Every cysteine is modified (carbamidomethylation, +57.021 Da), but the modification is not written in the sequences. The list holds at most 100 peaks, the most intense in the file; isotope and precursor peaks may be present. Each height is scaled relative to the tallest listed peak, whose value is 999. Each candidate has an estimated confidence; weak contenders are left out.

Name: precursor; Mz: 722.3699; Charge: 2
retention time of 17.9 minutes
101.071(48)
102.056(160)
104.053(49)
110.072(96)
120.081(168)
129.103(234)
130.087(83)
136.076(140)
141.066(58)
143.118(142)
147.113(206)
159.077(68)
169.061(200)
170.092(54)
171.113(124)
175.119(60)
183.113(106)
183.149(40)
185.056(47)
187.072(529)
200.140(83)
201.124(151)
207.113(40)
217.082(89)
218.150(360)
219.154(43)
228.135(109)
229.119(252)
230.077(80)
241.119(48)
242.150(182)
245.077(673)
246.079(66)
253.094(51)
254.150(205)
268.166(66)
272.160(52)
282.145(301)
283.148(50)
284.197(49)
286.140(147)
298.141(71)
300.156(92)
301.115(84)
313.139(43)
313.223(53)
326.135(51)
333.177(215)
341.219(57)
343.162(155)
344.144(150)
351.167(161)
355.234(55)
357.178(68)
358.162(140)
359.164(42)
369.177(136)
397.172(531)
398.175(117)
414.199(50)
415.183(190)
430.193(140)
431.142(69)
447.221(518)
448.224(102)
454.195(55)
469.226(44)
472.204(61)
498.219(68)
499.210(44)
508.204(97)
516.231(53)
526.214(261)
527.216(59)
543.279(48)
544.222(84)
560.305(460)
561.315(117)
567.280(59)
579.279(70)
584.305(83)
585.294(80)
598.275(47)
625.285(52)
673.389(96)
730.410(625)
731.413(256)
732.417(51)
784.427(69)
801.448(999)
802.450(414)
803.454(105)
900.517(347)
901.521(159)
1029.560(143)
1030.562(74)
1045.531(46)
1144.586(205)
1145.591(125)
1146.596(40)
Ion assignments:
ion	m/z
y1 +K	147.113
y2 +A	218.150
y3 +D	333.177
y4 +N	447.221
y5 +I	560.305
y6 +I	673.389
y7 +G	730.410
y8 +A	801.448
y9 +V	900.517
y10 +E	1029.560
y11 +D	1144.586
b2 +EG	187.072
b3 +L	300.156
b4 +D	415.183
b5 +E	544.222
y1-H2O	129.103
y1-NH3	130.087
y2-H2O	200.140
y2-NH3	201.124
y4-NH3	430.193
y5-NH3	543.279
y8-NH3	784.427
b2-H2O	169.061
b3-H2O	282.145
b4-H2O	397.172
b5-H2O	526.214
b6-H2O	625.285
a1	102.056
a2	159.077
a3	272.160
a5	516.231
internal-GL-CO	143.118
internal-GL	171.113
internal-DE-CO	217.082
internal-IN	228.135
internal-LD	229.119
internal-ND	230.077
internal-AGI	242.150
internal-DE	245.077
internal-GII	284.197
internal-GLD	286.140
internal-NDA	301.115
internal-DEV-H2O	326.135
internal-IIN	341.219
internal-IND	343.162
internal-DEV	344.144
internal-AGII	355.234
internal-EVAG	357.178
internal-LDE	358.162
internal-INDA	414.199
y2 isotope	219.154
internal-DE isotope	246.079
b3-H2O isotope	283.148
internal-LDE isotope	359.164
b4-H2O isotope	398.175
y4 isotope	448.224
b5-H2O isotope	527.216
y7 isotope	731.413
y7 2nd isotope	732.417
y8 isotope	802.450
y8 2nd isotope	803.454
y9 isotope	901.521
y10 isotope	1030.562
y11 isotope	1145.591
y11 2nd isotope	1146.596
Peptide: EGLDEVAGIINDAK (confidence 99%)
Modified residues: none
Monoisotopic mass: 1442.7253 Da
Precursor mass error: -0.0 ppm
Explained intensity: 82%
Bond coverage: 12 of 13
Source protein: Cytoskeleton-associated protein 5 (CKAP5, Q14008)
Residues: 879-892
Measured neutral mass: 1442.725 Da

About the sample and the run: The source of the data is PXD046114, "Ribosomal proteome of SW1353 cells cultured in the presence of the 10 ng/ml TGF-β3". The sample was sourced from Homo sapiens. Recorded for this sample: strain: SW1353; material: isolated ribosomes (cytoplasmic fraction); treatment: TGF-beta3; dose: 10 ng/ml; time: 3 days; medium: DMEM high glucose with 10% fetal calf serum; extract: sucrose cushion ribosome pellet. Enzyme: trypsin. What were the spectra measured on? Q Exactive HF.